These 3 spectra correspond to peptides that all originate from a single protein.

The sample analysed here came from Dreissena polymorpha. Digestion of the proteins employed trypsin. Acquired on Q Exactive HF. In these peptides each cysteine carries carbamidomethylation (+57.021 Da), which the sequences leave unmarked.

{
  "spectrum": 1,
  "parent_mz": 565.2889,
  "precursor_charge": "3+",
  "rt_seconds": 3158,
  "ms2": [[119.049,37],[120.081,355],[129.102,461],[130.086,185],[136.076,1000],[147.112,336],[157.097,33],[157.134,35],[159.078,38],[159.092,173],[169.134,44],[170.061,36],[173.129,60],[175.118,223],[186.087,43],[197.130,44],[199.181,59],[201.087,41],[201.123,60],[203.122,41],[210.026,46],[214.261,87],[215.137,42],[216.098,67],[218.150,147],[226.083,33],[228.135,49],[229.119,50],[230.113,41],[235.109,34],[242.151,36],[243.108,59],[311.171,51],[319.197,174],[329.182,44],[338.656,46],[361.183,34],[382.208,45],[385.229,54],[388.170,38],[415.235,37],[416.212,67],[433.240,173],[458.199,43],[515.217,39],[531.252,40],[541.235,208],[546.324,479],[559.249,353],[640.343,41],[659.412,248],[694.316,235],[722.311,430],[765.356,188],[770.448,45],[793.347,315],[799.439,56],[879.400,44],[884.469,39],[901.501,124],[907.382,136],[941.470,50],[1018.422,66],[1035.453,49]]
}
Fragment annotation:
ion	m/z
y1 +K	147.112
y2 +A	218.150
y3 +T	319.197
y4 +N	433.240
y5 +L	546.324
y6 +L	659.412
b4	458.199
b5 +T	559.249
b6 +Y	722.311
b7 +A	793.347
b8 +N	907.382
b9 +Q	1035.453
y1-H2O	129.102
y1-NH3	130.086
y2-NH3	201.123
y4-NH3	416.212
y7-H2O^2+	385.229
b5-H2O	541.235
b7-H2O^2+	388.170
b9-NH3	1018.422
a5	531.252
a6	694.316
a7	765.356
a8	879.400
int. AN	186.087
int. NT	216.098
int. LN	228.135
int. YA	235.109
int. QL	242.151
int. NQ	243.108
int. LNT-H2O	311.171
int. LNT	329.182
imm Y	136.076
Ranked matches:
- DRDATYANQLLNTAK: 99%

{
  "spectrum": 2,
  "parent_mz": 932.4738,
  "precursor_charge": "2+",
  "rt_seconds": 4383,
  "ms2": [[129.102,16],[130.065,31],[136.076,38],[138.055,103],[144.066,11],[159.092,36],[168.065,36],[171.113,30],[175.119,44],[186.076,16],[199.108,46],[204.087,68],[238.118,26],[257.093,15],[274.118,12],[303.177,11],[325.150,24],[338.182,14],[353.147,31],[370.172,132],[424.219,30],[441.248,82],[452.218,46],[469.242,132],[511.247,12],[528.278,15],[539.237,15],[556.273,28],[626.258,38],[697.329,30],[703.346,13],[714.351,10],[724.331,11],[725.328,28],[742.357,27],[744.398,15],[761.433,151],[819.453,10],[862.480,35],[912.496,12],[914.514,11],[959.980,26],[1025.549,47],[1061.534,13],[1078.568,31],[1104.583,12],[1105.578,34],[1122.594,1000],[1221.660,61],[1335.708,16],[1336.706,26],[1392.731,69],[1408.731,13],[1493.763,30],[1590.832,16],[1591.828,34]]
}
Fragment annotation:
ion	m/z
y1 +R	175.119
y2 +Y	338.182
y7	761.433
y8 +T	862.480
y9 +Y	1025.549
y10 +P	1122.594
y11 +V	1221.660
y12 +N	1335.708
y13 +G	1392.731
y14 +T	1493.763
y15 +P	1590.832
b2 +WS	274.118
b7	742.357
y7-NH3	744.398
y10-H2O	1104.583
y10-NH3	1105.578
b6-NH3	626.258
b7-NH3	725.328
int. GL	171.113
int. PT	199.108
int. PTGN	370.172
int. PTGNV	469.242
imm Y	136.076
imm W	159.092
Ranked matches:
- WSPTGNVPYTPGGLVYR: 99%

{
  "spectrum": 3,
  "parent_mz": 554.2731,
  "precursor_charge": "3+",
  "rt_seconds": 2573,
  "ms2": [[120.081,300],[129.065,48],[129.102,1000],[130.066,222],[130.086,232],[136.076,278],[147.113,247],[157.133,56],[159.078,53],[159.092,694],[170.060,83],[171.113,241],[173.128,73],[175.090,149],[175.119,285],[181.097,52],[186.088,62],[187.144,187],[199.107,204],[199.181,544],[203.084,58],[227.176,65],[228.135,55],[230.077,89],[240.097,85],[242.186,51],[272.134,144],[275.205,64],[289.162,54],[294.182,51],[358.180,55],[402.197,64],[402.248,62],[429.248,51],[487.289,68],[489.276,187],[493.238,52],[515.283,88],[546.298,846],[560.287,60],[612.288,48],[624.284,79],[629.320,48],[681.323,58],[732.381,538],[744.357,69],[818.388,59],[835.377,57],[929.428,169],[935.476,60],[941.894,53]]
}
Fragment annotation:
ion	m/z
y1 +R	175.119
y2 +N	289.162
y3 +I	402.248
y4 +S	489.276
y5 +G	546.298
y6 +W	732.381
b4	402.197
b5 +L	515.283
b6 +N	629.320
b7 +D	744.357
b9 +GQ	929.428
y2-NH3	272.134
y6-NH3^2+	358.180
b6-NH3	612.288
a5	487.289
imm W	159.092
Ranked matches:
- KDSALNDGQWGSINR: 99%

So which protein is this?
Endoglucanase (DPMN_065642, A0A9D3YWV0).

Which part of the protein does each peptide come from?
KDSALNDGQWGSINR (253-267), DRDATYANQLLNTAK (390-404), WSPTGNVPYTPGGLVYR (506-522).

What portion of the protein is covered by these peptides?
Of the 668 residues in the protein, the peptides cover 47, or 7%.